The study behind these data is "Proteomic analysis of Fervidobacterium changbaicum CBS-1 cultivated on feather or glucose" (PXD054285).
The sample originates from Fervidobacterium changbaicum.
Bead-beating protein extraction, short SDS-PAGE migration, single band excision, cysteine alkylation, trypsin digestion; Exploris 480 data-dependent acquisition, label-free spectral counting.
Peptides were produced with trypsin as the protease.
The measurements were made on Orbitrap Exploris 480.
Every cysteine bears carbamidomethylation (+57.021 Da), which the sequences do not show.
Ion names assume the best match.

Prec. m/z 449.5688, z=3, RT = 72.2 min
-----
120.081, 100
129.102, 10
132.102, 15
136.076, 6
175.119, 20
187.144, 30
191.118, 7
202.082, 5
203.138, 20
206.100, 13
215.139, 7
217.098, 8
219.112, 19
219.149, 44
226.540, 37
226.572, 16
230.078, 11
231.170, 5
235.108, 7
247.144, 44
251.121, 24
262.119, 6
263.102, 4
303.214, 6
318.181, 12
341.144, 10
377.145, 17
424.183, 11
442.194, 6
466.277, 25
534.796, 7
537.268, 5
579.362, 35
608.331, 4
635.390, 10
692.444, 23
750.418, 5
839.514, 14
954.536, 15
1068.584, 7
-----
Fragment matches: 175.119 = y1 +R, 303.214 = y2 +K, 466.277 = y3 +Y, 579.362 = y4 +L, 692.444 = y5 +L, 839.514 = y6 +F, 954.536 = y7 +D, 1068.584 = y8 +N, 534.796 = y8²⁺, 608.331 = y9²⁺ +F, 251.121 = a2, 202.082 = int(ND-CO), 230.078 = int(ND), 235.108 = int(DF-CO), 262.119 = int(FN), 263.102 = int(DF), 377.145 = int(FND), 120.081 = immonium F, 136.076 = immonium Y
Best match: MFNDFLLYKR 0.99
Modifications: none; Elemental formula: C64H95N15O15S; Precursor mass error: -0.5 ppm; Explained intensity: 50%; Bond coverage: 9 of 9; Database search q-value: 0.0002; Species: Fervidobacterium changbaicum; Observed mass: 1345.685 Da; Stretches of unproven order: none